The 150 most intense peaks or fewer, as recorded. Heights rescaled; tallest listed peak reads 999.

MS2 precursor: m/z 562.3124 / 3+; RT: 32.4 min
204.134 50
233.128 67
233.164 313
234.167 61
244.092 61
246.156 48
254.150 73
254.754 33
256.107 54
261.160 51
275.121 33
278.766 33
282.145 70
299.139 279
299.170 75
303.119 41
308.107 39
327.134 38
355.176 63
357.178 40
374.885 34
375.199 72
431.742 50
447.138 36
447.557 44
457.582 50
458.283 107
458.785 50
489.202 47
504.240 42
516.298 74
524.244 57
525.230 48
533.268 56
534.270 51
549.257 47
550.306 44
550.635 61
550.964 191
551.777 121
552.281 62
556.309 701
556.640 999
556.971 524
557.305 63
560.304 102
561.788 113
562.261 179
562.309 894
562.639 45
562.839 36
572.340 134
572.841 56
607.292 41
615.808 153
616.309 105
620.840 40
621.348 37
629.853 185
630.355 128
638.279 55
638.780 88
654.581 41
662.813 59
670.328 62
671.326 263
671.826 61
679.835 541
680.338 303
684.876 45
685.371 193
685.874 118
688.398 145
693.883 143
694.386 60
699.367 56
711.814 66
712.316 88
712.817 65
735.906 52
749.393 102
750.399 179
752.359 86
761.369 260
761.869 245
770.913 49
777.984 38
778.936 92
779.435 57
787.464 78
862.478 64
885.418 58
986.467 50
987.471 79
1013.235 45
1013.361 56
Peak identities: 556.640 precursor-NH3+++, 562.309 precursor+++, 556.309 precursor-H2O+++, 556.971 precursor-NH3+++ isotope, 685.371 y12-NH3++, 629.853 y11++, 688.398 y6+, 693.883 y12++, 572.340 y10++, 630.355 y11++ isotope, 685.874 y12-NH3++ isotope, 458.283 y8++, 560.304 y5+, 778.936 y14++, 752.359 b7-H2O+, 787.464 y7+, 299.170 b3+, 282.145 b3-NH3+, 557.305 precursor-NH3+++ 2nd isotope, 244.092 int QD, 694.386 y12++ isotope, 779.435 y14++ isotope, 524.244 b5-H2O+, 572.841 y10++ isotope, 204.134 y2+, 458.785 y8++ isotope, 525.230 b5-NH3+, 562.639 precursor+++ isotope, 684.876 y12-H2O++, 357.178 int LQD
First choice: QGLQDLDKVKENLGK
How sure: confident, 99%
Also possible: none found
Molecular formula: C72H125N21O25; Bonds covered: 9 of 14; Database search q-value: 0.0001; Protein: Phospholipase (CTHT_0038480, G0S8L2); Position in protein: 19-33; Protein's organism: Chaetomium thermophilum; Measured neutral mass: 1683.915 Da; Stretches of unproven order: G2-L3, L6-D7, E11-L13, G14-K15
Likely co-fragmented peptide: FLFC(+57.02)QTSQHSAEAR, 3+, precursor 561.26. Ions: 246.156 y2+, 261.160 b2+, 375.199 y3+, 533.268 y5+, 670.328 y6+, 885.418 y8+, 986.467 y9+

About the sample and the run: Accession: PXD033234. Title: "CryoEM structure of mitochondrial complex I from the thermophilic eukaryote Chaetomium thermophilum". Sample organism: Thermochaetoides thermophila. The sample: material: purified mitochondrial complex I. Proteolysis: trypsin. Fragmentation: HCD; instrument: Orbitrap Fusion Lumos.